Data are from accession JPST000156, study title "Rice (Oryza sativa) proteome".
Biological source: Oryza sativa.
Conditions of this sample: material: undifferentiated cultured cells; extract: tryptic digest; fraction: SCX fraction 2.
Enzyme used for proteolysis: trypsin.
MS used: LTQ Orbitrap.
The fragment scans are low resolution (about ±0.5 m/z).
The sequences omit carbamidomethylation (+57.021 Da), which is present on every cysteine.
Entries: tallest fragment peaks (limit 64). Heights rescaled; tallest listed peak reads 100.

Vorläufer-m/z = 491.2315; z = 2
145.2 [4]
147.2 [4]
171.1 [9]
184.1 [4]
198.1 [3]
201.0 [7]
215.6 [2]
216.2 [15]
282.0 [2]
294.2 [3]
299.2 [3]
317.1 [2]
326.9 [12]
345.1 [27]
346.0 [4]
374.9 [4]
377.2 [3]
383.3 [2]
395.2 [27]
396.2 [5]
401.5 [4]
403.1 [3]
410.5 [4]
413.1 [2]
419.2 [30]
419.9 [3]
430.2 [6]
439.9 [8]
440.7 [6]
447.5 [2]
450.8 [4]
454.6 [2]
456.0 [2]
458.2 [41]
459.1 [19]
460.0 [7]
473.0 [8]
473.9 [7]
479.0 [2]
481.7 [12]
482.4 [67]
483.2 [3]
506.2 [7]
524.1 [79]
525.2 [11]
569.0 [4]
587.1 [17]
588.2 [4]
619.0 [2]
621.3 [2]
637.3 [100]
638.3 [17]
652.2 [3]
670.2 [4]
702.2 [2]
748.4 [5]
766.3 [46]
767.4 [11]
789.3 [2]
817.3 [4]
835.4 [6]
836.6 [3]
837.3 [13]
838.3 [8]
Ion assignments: {"y1+": 147.2, "y2+": 294.2, "y3+": 395.2, "y4+": 524.1, "y5+": 637.3, "y6+": 766.3, "y7+": 837.3, "y7++": 419.2, "b2+": 145.2, "b3+": 216.2, "b4+": 345.1, "b5+": 458.2, "b6+": 587.1, "b8+": 835.4, "y3-H2O+": 377.2, "y4-H2O+": 506.2, "y6-H2O+": 748.4, "b3-H2O+": 198.1, "b4-H2O+": 326.9, "b8-H2O+": 817.3, "parent-H2O++": 482.4, "y3+ iso1": 396.2, "y4+ iso1": 525.2, "b6+ iso1": 588.2, "y5+ iso1": 638.3, "y6+ iso1": 767.4, "y7+ iso1": 838.3}
Match: SGAEIETM(+15.99)K, confident
Modifications: oxidation on M8 | Monoisotopic mass: 980.4485 Da | Mass error: -0.0 ppm | Explained intensity: 77% | Bonds covered: 7 of 8